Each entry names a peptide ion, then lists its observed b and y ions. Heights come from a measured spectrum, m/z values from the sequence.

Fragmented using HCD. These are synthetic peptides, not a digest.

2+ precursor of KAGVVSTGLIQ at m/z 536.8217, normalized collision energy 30
147.076;999[y1] 260.160;270[y2] 356.229;60[b4] 407.245;30[b9²⁺] 455.298;90[b5] 531.314;40[y5]
542.330;30[b6] 618.346;20[y6] 643.377;30[b7] 700.399;160[b8] 813.483;719[b9] 873.504;10[y9]
926.567;579[b10]

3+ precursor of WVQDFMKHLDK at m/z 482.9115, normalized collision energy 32
147.113;833[y1] 256.645;200[y4²⁺] 262.140;899[y2] 286.155;266[b2] 320.692;33[y5²⁺] 375.224;533[y3]
386.213;67[y6²⁺] 459.747;383[y7²⁺] 512.283;999[y4] 517.260;350[y8²⁺] 529.241;50[b4] 581.290;616[y9²⁺]
630.824;982[y10²⁺] 640.378;633[y5] 771.418;400[y6] 918.487;366[y7] 1033.514;766[y8] 1161.572;50[y9]

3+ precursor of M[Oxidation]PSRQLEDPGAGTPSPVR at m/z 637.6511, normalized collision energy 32
175.119;70[y1] 245.095;40[b2] 278.166;180[y5²⁺] 308.647;40[b5²⁺] 328.690;20[y6²⁺] 365.189;40[b6²⁺]
371.240;110[y3] 429.711;60[b7²⁺] 458.272;60[y4] 469.756;250[y10²⁺] 487.224;270[b8²⁺] 488.229;50[b4]
535.750;40[b9²⁺] 555.325;999[y5] 564.261;220[b10²⁺] 599.780;90[b11²⁺] 628.290;90[b12²⁺] 656.373;110[y6]
678.814;20[b13²⁺] 712.362;20[y14²⁺] 713.394;559[y7] 729.371;80[b6] 784.431;170[y8] 833.929;30[y16²⁺]
841.453;260[y9] 858.414;160[b7] 882.455;60[y17²⁺] 938.505;280[y10] 973.441;500[b8] 1053.532;40[y11]
1127.515;40[b10] 1182.575;10[y12] 1198.552;20[b11] 1255.574;30[b12] 1356.621;10[b13]

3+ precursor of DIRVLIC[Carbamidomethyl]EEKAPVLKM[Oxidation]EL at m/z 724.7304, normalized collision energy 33
132.102;250[y1] 229.118;208[b2] 325.183;21[y5²⁺] 385.219;187[b3] 408.180;312[y3] 423.244;208[y7²⁺]
435.747;62[b7²⁺] 484.288;166[b4] 500.268;42[b8²⁺] 536.275;333[y4] 587.331;42[y10²⁺] 597.372;541[b5]
649.359;250[y5] 664.356;999[b11²⁺] 710.456;728[b6] 712.882;125[b12²⁺] 748.427;229[y6] 762.416;208[b13²⁺]
818.958;208[b14²⁺] 845.480;479[y7] 870.487;229[b7] 883.006;312[b15²⁺] 916.517;146[y8] 972.536;62[y16²⁺]
999.529;375[b8] 1128.572;541[b9] 1256.667;104[b10] 1327.704;125[b11]

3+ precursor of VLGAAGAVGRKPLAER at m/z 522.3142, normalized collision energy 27
213.160;100[b2] 270.181;20[b3] 341.218;10[b4] 548.833;10[y10²⁺] 577.344;80[y11²⁺] 612.862;110[y12²⁺]
648.381;50[y13²⁺] 676.891;999[y14²⁺] 733.434;160[y15²⁺]

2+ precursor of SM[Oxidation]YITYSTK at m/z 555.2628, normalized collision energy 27
147.113;30[y1] 235.075;539[b2] 248.160;40[y2] 335.193;100[y3] 398.138;190[b3] 498.256;90[y4]
511.222;30[b4] 511.747;70[y8²⁺] 599.304;340[y5] 712.388;320[y6] 875.451;999[y7]